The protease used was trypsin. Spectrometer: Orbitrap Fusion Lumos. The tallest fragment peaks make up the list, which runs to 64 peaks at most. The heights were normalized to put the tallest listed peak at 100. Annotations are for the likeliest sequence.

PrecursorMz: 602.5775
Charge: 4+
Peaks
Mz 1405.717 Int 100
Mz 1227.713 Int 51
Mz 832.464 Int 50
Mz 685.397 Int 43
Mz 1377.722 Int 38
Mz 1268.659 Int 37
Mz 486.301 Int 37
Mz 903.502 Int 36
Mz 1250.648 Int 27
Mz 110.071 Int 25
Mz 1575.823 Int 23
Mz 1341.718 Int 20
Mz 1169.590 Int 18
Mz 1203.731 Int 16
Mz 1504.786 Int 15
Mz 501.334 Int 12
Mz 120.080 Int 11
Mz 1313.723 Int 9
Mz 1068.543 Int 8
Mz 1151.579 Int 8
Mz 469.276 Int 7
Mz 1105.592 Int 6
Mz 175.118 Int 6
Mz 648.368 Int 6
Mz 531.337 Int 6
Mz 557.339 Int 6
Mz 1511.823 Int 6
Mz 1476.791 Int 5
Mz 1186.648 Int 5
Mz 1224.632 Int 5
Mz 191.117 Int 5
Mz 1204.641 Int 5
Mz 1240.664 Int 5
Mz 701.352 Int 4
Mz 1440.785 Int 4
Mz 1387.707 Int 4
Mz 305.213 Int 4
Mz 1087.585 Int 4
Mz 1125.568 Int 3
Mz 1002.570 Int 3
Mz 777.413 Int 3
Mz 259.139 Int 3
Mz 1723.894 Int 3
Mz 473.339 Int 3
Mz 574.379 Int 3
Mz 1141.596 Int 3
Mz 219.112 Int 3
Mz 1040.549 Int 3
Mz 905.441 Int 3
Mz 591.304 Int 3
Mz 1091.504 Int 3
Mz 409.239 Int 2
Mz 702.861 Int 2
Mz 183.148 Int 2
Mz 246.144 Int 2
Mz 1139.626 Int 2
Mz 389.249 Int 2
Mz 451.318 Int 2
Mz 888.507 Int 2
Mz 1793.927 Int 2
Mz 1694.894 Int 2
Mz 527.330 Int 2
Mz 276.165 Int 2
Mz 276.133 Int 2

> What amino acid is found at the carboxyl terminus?
R, arginine.

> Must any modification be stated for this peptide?
Yes, record a TMTpro tag on the N-terminus and oxidation on M3.

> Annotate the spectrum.
110.07 -> Imm-H, 120.08 -> Imm-F, 175.12 -> y1, 191.12 -> internal AF-CO, 219.11 -> internal AF, 259.14 -> y2-NH3, 276.13 -> internal FAG, 276.17 -> y2, 305.21 -> tag ion, 389.25 -> y3, 469.28 -> y4-NH3, 473.34 -> a2, 486.30 -> y4, 501.33 -> b2, 557.34 -> y5, 648.37 -> b3, 685.40 -> y7, 777.41 -> b4, 832.46 -> y8, 903.50 -> y9, 1002.57 -> y10, 1040.55 -> a7, 1068.54 -> b7, 1105.59 -> b8-CH4SO, 1139.63 -> y11, 1141.60 -> a8, 1151.58 -> b8-H2O, 1169.59 -> b8, 1240.66 -> a9, 1250.65 -> b9-H2O, 1268.66 -> b9, 1341.72 -> b10-CH4SO, 1377.72 -> a10, 1387.71 -> b10-H2O, 1405.72 -> b10, 1440.79 -> b11-CH4SO, 1476.79 -> y14, 1504.79 -> b11, 1511.82 -> b12-CH4SO, 1575.82 -> b12, 1793.93 -> b14

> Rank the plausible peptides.
(tmtpro)-PVM(ox)EGPHTVHVAFAGAPITR
How sure: 99%

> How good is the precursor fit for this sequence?
The calculated value is m/z 602.5773, and the resulting error is +0.3 ppm.